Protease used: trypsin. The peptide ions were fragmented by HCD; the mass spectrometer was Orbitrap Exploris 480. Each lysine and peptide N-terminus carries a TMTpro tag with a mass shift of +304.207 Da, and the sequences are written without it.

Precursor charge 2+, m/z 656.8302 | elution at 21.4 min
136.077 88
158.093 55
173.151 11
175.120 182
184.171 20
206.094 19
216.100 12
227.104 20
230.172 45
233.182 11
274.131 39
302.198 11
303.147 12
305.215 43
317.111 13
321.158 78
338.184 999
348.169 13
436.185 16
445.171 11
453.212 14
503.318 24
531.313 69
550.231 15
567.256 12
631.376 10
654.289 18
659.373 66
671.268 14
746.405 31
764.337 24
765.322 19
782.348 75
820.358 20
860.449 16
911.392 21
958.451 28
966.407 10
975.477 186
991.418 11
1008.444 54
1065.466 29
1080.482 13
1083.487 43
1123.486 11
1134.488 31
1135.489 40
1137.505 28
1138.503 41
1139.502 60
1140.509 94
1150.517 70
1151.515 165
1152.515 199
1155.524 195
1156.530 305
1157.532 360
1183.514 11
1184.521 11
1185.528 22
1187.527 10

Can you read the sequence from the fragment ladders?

For precursor m/z 656.8302 and charge 2+: neutral mass 1311.646 Da.

Series: y; read from: C-terminus; start: water plus a proton (19.018):
y1 175.120: +156.102 = R
y2 338.184: +163.064 = Y
y3 453.212: +115.028 = D
y4 567.256: +114.044 = N
y5 654.289: +87.033 = S
y6 782.348: +128.059 = Q
y7 911.392: +129.044 = E
Gap between the last y ion and the whole peptide (MH+): 401.26 = P with the terminal +304.21

The b series goes from the N-terminus, and its starting value is a proton (1.007):
b2 531.313: +530.306 = a gap that may be E + P, after taking off the terminal +304.21 (this step gives no order)
b3 659.373: +128.060 = Q
b4 746.405: +87.032 = S
b5 860.449: +114.044 = N
b6 975.477: +115.028 = D
The gap from the last b ion to the whole peptide (MH+, less water) is 319.17, which corresponds to a gap that may be R + Y (this step gives no order)

With a calculated mass of 1311.638 Da, PEQSNDYR is the matched peptide.

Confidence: 99%
Assignments:
| m/z | ion |
|---|---|
| 136.08 | imm(Y) |
| 158.09 | y1-NH3 |
| 175.12 | y1 |
| 216.10 | internal QS |
| 305.22 | intact tag |
| 317.11 | internal SND |
| 321.16 | y2-NH3 |
| 338.18 | y2 |
| 436.19 | y3-NH3 |
| 445.17 | internal QSND |
| 453.21 | y3 |
| 503.32 | a2 |
| 531.31 | b2 |
| 550.23 | y4-NH3 |
| 567.26 | y4 |
| 631.38 | a3 |
| 654.29 | y5 |
| 659.37 | b3 |
| 746.41 | b4 |
| 764.34 | y6-H2O |
| 765.32 | y6-NH3 |
| 782.35 | y6 |
| 860.45 | b5 |
| 911.39 | y7 |
| 958.45 | b6-NH3 |
| 975.48 | b6 |